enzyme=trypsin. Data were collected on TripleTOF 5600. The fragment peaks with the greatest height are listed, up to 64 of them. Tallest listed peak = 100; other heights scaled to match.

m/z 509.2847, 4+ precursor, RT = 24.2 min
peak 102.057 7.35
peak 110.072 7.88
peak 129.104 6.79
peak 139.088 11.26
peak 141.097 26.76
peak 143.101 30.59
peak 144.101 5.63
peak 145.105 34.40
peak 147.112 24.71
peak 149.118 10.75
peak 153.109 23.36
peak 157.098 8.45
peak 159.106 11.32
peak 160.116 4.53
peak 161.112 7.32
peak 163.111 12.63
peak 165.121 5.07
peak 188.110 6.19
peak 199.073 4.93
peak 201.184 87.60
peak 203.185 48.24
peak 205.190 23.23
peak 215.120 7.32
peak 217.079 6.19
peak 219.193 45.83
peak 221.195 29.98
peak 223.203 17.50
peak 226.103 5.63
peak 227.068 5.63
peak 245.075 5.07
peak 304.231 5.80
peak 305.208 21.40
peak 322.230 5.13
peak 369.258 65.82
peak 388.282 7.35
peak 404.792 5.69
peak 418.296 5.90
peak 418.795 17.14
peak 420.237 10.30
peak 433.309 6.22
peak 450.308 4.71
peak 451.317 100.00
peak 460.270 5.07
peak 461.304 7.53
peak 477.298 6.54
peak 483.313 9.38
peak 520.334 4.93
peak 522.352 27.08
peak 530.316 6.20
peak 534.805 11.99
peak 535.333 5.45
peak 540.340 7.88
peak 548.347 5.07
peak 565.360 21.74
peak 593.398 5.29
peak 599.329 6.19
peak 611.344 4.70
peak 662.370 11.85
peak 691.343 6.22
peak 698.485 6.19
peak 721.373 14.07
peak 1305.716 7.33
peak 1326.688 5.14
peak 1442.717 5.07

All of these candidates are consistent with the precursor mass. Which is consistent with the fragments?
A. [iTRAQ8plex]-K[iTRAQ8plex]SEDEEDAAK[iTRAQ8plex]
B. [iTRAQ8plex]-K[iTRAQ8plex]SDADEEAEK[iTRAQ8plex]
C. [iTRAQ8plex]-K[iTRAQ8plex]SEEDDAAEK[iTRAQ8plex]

Option A.

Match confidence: secure
Explained peaks: b1(2+) 369.258, y1-H2O 433.309, y1 451.317, b3(2+) 477.298, y2 522.352, b4(2+) 534.805, y3 593.398, b5(2+) 599.329, b7(2+) 721.373, b6 1326.688